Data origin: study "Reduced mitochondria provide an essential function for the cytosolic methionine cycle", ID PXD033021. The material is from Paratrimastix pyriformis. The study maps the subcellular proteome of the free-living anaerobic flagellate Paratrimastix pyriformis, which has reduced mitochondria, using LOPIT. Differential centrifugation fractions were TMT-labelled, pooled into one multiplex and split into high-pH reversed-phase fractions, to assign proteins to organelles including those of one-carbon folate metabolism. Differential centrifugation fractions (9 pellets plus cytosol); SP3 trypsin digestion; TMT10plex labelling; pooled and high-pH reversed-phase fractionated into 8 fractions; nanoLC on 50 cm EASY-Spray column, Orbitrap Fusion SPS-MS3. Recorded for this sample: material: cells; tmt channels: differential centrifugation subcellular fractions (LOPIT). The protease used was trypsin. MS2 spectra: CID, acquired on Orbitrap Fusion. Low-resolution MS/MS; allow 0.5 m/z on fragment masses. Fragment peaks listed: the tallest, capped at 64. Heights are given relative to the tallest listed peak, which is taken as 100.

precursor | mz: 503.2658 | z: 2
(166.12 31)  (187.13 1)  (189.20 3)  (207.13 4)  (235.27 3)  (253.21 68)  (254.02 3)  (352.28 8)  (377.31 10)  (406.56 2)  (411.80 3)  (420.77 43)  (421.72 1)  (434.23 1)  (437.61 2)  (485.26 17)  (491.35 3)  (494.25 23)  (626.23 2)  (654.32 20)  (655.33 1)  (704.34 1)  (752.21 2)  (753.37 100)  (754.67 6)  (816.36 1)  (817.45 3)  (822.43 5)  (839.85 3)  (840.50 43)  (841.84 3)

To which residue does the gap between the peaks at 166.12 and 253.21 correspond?
That is a gap of 87.09, so it matches serine (S) (residue mass 87.03).

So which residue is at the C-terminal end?
Phenylalanine, i.e. F.

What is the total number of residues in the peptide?
A total of 7 residues.

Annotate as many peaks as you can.
mz,ion
166.12,y1 +F
253.21,y2 +S
352.28,y3 +V
491.35,b3 +(tmt)-GFG
654.32,b4 +Y
753.37,b5 +V
840.50,b6 +S
235.27,y2-H2O
822.43,b6-H2O
494.25,parent-H2O(2+)
655.33,b4 M+1

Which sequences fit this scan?
- (tmt)-GFGYVSF	0.99

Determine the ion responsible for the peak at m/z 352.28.
The annotation at m/z 352.28 is y3, which stands for the last 3 residues (VSF), charge 1+.

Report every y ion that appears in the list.
y1, y2 and y3.